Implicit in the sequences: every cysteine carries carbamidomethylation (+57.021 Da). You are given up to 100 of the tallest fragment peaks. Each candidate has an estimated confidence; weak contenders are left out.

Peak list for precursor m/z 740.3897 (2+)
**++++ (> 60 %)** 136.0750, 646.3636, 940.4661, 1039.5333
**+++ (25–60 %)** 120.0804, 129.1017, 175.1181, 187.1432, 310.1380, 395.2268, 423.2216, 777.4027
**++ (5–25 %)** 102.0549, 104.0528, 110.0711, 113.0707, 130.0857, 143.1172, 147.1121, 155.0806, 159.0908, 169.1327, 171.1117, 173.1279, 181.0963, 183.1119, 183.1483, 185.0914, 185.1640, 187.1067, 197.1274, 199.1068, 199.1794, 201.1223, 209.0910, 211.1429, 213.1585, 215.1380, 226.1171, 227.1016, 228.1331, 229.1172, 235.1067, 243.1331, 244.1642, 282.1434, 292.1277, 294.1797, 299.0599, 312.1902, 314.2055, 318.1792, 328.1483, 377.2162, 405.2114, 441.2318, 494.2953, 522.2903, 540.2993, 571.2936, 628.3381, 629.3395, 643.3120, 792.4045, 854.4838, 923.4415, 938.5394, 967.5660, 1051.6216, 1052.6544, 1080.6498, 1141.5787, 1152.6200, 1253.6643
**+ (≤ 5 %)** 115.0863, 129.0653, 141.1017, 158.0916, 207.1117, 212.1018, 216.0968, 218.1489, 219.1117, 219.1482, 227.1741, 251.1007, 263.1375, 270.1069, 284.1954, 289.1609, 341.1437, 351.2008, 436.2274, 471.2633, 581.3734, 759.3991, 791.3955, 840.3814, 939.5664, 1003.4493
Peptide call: EPTIVYMPLFNR 0.99
Mods: none; Molecular formula: C69H106N16O18S; Precursor mass error: +3.8 ppm; Precursor neutral mass: 1478.765 Da; Order taken from the database: E1-P2, P8-L9
Assignments: a1 at 102.0549 | imm. M at 104.0528 | imm. F at 120.0804 | imm. Y at 136.0750 | y1-NH3 at 158.0916 | y1 at 175.1181 | int(PL-CO) at 183.1483 | int(IV-CO) at 185.1640 | int(TI-CO) at 187.1432 | int(TI-H2O) at 197.1274 | a2 at 199.1068 | b2-H2O at 209.0910 | int(PL) at 211.1429 | int(IV) at 213.1585 | int(TI) at 215.1380 | b2 at 227.1016 | int(VY) at 263.1375 | y2 at 289.1609 | int(PTI-H2O) at 294.1797 | b3-H2O at 310.1380 | int(PTI) at 312.1902 | int(TIV) at 314.2055 | b3 at 328.1483 | b4-H2O at 423.2216 | y3 at 436.2274 | b4 at 441.2318 | b5-H2O at 522.2903 | b5 at 540.2993 | y5-NH3 at 629.3395 | y5 at 646.3636 | y6 at 777.4027 | y7-NH3 at 923.4415 | y7 at 940.4661 | y8 at 1039.5333 | y9 at 1152.6200 | y10 at 1253.6643

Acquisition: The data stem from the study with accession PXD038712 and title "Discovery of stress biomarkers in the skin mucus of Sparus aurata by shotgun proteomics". Species of origin: Sparus aurata. Sample conditions: material: skin mucus; treatment: hypoxia. Enzyme: trypsin. The instrument was Q Exactive.